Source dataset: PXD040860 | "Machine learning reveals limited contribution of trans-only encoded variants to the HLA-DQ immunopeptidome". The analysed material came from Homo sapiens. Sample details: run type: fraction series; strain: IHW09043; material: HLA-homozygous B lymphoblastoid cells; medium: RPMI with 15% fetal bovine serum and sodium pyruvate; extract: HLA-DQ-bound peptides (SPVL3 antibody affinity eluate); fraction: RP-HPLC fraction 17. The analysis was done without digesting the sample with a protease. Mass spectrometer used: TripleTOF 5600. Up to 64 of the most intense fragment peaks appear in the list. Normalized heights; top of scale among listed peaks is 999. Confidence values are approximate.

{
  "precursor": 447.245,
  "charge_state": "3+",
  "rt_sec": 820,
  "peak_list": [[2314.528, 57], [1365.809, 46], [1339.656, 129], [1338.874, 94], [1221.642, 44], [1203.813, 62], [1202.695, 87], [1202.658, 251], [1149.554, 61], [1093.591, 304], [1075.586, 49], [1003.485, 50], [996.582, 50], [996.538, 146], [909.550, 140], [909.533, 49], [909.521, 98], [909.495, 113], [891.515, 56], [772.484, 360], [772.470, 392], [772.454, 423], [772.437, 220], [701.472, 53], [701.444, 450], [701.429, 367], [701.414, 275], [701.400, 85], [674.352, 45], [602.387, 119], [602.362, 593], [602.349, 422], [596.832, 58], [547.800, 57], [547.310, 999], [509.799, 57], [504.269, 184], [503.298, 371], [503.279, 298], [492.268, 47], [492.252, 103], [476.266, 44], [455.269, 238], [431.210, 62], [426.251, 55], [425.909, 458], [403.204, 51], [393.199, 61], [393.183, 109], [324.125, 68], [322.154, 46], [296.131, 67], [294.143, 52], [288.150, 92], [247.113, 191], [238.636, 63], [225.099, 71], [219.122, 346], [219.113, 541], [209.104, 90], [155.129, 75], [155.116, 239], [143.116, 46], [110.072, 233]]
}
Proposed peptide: M[Oxidation]VPSHAVVARTVG
Probability correct: 0.99
Theoretical neutral mass: 1338.7078 Da
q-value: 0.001
From protein: Serotransferrin (TF, Q29443)
Protein positions: 268-280
Protein's organism: Bos taurus
Stretches of unproven order: A9-G13
Annotated peaks: 547.310 (y11^2), 602.362 (y6), 219.113 (a2), 425.909 (prec-64^3), 772.470 (y8), 503.298 (y5), 701.429 (y7), 1093.591 (y11), 455.269 (y9^2), 110.072 (Imm-H), 247.113 (b2), 996.538 (y10), 393.183 (internal PSHA), 492.252 (internal PSHAV), 909.521 (y9), 209.104 (internal HA), 225.099 (internal SH), 296.131 (internal SHA), 431.210 (b4), 596.832 (y12^2), 891.515 (y9-18), 426.251 (prec-64^3 13C), 403.204 (a4), 1075.586 (y11-18), 322.154 (internal PSH)